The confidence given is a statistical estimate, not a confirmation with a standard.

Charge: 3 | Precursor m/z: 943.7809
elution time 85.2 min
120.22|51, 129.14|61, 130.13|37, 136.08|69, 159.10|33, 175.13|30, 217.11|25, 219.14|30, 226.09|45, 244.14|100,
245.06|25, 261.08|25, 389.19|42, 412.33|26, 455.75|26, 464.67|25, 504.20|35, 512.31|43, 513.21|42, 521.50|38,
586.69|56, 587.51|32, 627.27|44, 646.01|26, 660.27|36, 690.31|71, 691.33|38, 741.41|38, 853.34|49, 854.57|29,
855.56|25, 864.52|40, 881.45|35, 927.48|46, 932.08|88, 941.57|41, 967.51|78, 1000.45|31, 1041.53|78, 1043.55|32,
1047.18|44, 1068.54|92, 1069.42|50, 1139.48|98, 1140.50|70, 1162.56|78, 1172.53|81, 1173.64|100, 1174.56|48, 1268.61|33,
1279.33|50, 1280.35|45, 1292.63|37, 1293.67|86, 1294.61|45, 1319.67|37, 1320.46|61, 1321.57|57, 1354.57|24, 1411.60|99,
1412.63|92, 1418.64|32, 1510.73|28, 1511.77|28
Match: REILDNWNMFVGSQATNYGEDLTR
Estimated probability: 99%
Other candidates: none
Formula: C122H185N35O41S | Theoretical neutral mass: 2828.3188 Da | Bond coverage: 17 of 23 | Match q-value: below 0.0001 | Protein: reticulocalbin 3 L homeolog isoform X1 (rcn3.L, A0A8J0T8K1) | Species: Xenopus laevis
Ions assigned:
120.22|51 (immonium F), 129.14|61 (a1), 130.13|37 (none), 136.08|69 (immonium Y), 159.10|33 (immonium W), 175.13|30 (y1), 217.11|25 (none), 219.14|30 (none), 226.09|45 (none), 244.14|100 (none),
245.06|25 (none), 261.08|25 (none), 389.19|42 (y3), 412.33|26 (none), 455.75|26 (none), 464.67|25 (b7++), 504.20|35 (y4), 512.31|43 (b4), 513.21|42 (none), 521.50|38 (b8++),
586.69|56 (b9++), 587.51|32 (none), 627.27|44 (b5), 646.01|26 (none), 660.27|36 (b10++), 690.31|71 (y6), 691.33|38 (y6 iso1), 741.41|38 (b6), 853.34|49 (y7), 854.57|29 (none),
855.56|25 (none), 864.52|40 (none), 881.45|35 (b15++), 927.48|46 (b7), 932.08|88 (b16++), 941.57|41 (none), 967.51|78 (y8), 1000.45|31 (none), 1041.53|78 (b8), 1043.55|32 (none),
1047.18|44 (none), 1068.54|92 (y9), 1069.42|50 (y9 iso1), 1139.48|98 (y10), 1140.50|70 (y10 iso1), 1162.56|78 (none), 1172.53|81 (b9), 1173.64|100 (none), 1174.56|48 (none), 1268.61|33 (none),
1279.33|50 (none), 1280.35|45 (none), 1292.63|37 (none), 1293.67|86 (none), 1294.61|45 (none), 1319.67|37 (b10), 1320.46|61 (none), 1321.57|57 (none), 1354.57|24 (y12), 1411.60|99 (y13),
1412.63|92 (y13 iso1), 1418.64|32 (b11), 1510.73|28 (y14), 1511.77|28 (y14 iso1)

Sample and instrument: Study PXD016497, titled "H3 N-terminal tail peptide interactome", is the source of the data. Sample organism: Xenopus laevis. The sample: material: egg extract; extract: biotinylated H3.3 N-terminal tail peptide pull-down, streptavidin beads. Protein digestion was performed with trypsin. Run on Orbitrap Fusion, fragmented with HCD. The fragment scans are low resolution (about ±0.5 m/z).